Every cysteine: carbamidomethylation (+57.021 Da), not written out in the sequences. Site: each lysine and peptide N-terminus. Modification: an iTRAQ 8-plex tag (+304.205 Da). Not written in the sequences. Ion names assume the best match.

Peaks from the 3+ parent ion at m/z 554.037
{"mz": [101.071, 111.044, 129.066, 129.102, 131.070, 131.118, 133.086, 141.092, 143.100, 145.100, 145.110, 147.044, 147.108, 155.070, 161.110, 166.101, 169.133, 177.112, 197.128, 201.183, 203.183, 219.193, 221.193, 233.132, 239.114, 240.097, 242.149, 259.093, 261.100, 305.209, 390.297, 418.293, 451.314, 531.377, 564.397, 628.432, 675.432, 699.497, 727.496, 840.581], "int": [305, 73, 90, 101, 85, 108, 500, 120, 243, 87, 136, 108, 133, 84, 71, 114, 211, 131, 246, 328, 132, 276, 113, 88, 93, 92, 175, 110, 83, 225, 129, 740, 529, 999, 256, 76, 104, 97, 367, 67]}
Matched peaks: b2 (531.377), b1 (418.293), y1 (451.314), b4 (727.496), Imm-Q (101.071), y2 (564.397), int(PV) (197.128), cleaved tag (305.209), int(PV-28) (169.133), int(LQ) (242.149), a1 (390.297), y3-17 (675.432), a4 (699.497), b3 (628.432), b5 (840.581)
Candidates, best first:
1. ILPVLQQLK (99%)
Elemental formula: C64[13C]14H138N18[15N]2O18; Explained intensity: 56%; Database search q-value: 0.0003; Protein: LD30155p (lost, Q9VN21); Measured neutral mass: 1659.089 Da

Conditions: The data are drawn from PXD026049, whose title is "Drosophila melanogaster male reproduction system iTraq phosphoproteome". The sample was prepared from Drosophila melanogaster. The study asks how Wolbachia (wMel) infection changes the phosphoproteome of the male reproductive system of Drosophila melanogaster, in relation to spermatogenesis. Male reproductive systems from Wolbachia-infected flies and uninfected (Wolbachia-free) flies were compared in three biological replicates each using iTRAQ labelling and phosphopeptide enrichment. The sample: material: male reproductive system (testis, accessory gland, ejaculatory duct, ejaculatory bulb); extract: TiO2 phosphopeptide enrichment; mixed conditions: Wolbachia wMel-infected and uninfected males, 3 replicates each. Digestion of the proteins employed trypsin. Peptides were fragmented with HCD and the spectra were recorded on Q Exactive HF.